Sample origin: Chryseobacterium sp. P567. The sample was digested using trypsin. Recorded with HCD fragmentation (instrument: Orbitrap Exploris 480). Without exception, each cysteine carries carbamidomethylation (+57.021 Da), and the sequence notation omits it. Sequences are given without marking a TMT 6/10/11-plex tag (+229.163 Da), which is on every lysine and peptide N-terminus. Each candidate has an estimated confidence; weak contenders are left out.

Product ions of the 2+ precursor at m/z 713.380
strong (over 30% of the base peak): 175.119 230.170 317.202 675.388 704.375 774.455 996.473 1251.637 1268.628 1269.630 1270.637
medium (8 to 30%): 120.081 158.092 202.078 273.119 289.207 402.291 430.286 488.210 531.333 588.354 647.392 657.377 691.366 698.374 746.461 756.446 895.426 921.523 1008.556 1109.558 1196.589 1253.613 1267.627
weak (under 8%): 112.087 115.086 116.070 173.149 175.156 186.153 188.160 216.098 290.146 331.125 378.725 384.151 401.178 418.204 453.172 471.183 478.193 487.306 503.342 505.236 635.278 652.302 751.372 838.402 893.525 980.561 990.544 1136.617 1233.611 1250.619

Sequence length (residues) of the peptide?
A total of 11 residues.

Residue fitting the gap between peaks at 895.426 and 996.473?
The separation is 101.047, consistent with threonine (T) at residue mass 101.048.

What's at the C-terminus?
The residue is arginine (R).

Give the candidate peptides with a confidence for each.
SLTGSVFSQDR (confidence 0.99)

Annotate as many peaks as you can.
  112.087 immonium R-17
  120.081 immonium F
  158.092 y1-17
  175.119 y1
  216.098 int(SQ)
  230.170 intact tag
  273.119 y2-17
  289.207 a1
  290.146 y2
  317.202 b1
  331.125 int(SQD)
  401.178 y3-17
  402.291 a2
  418.204 y3
  430.286 b2
  478.193 int(FSQD)
  488.210 y4-17
  503.342 a3
  505.236 y4
  531.333 b3
  588.354 b4
  635.278 y5-17
  647.392 a5
  652.302 y5
  657.377 b5-18
  675.388 b5
  704.375 precursor-18^2
  746.461 a6
  751.372 y6
  756.446 b6-18
  774.455 b6
  838.402 y7
  893.525 a7
  895.426 y8
  921.523 b7
  980.561 a8
  990.544 b8-18
  996.473 y9
  1008.556 b8
  1109.558 y10
  1136.617 b9
  1251.637 b10

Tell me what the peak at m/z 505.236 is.
m/z 505.236 corresponds to y4, i.e. the last 4 residues (SQDR), charge 1+.